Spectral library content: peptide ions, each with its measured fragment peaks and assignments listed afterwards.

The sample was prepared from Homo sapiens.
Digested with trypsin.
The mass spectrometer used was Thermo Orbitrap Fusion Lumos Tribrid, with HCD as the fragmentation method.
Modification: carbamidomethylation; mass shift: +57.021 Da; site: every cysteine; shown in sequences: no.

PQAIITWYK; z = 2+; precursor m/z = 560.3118
84.044:27 "imm(Q-NH3)"
84.081:32 "imm(K-NH3)"
86.096:76 "imm(L/I)"
101.071:16 "imm(Q)"
110.071:14
115.086:73
120.081:11
129.102:37 "y1-H2O"
130.065:19
130.086:33 "y1-NH3"
136.075:80 "imm(Y)"
147.112:56 "y1"
157.133:9 "int(AI-CO)"
159.091:54 "imm(W)"
175.119:7
175.352:5
178.274:24
185.128:13 "int(AI)"
187.086:7
189.085:7
197.128:5 "int(IT-H2O)"
198.123:49 "a2"
200.102:7 "int(QA)"
215.138:15 "int(IT)"
226.118:100 "b2"
260.140:9 "int(TW-CO)"
280.127:5 "b3-NH3"
288.133:27 "int(TW)"
292.167:10 "y2-H2O"
297.155:68 "b3"
298.212:11 "int(AII)"
310.176:61 "y2"
313.187:14 "int(QAI)"
322.154:12
328.222:6 "int(IIT)"
360.170:5
381.249:25
382.246:23 "a4"
383.208:12
393.213:7 "b4-NH3"
399.259:21 "int(AIIT)"
409.244:7
410.239:28 "b4"
451.193:6 "int(TWY)"
454.246:8
492.282:10
493.280:10
496.254:45 "y3"
502.574:6
502.781:13 "y8-H2O^2"
510.297:11
511.293:10
523.321:10 "b5"
551.797:6 "prec-NH3^2"
557.342:6
567.329:13
585.341:6
597.303:57 "y4"
606.359:9 "b6-H2O"
624.371:6 "b6"
679.365:8
710.389:28 "y5"
823.468:15 "y6"
894.507:27 "y7"
Certainty: 99%

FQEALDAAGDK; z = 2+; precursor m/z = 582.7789
84.044:2 "imm(E-H2O)"
84.081:3 "imm(K-NH3)"
86.096:8 "imm(L/I)"
110.071:2
120.071:3
120.081:100 "imm(F)"
120.088:2
120.091:3
129.102:6 "y1-H2O"
130.086:3 "y1-NH3"
131.049:2
136.076:6
147.112:8 "y1"
165.102:41
173.092:2 "int(EA-CO)"
178.287:4
182.117:3
185.165:2
186.091:3
187.072:2 "int(DA)"
201.086:3 "int(EA)"
213.124:2
219.113:2
229.118:3 "int(LD)"
231.114:2
241.081:3
242.081:9
258.109:6 "int(QE)"
259.108:13 "b2-NH3"
262.140:7 "y2"
267.170:5
276.134:22 "b2"
279.097:3
284.124:2
296.163:2
300.156:7 "int(ALD)"
301.187:2
312.120:3
315.128:3 "int(DAAG)"
319.162:19 "y3"
329.147:3 "int(QEA)"
371.194:2 "int(ALDA)"
387.153:4
390.199:20 "y4"
397.213:2
405.179:5 "b3"
411.189:5
425.211:2
430.163:2
442.232:2 "int(QEAL)"
458.191:2
461.237:28 "y5"
482.227:3
500.241:10 "y10-H2O^2"
500.735:3 "y10-NH3^2"
540.234:3
576.264:21 "y6"
611.272:2
689.349:10 "y7"
690.342:3
760.385:12 "y8"
871.414:4 "y9-H2O"
889.430:15 "y9"
1000.459:3 "y10-NH3"
Certainty: 99%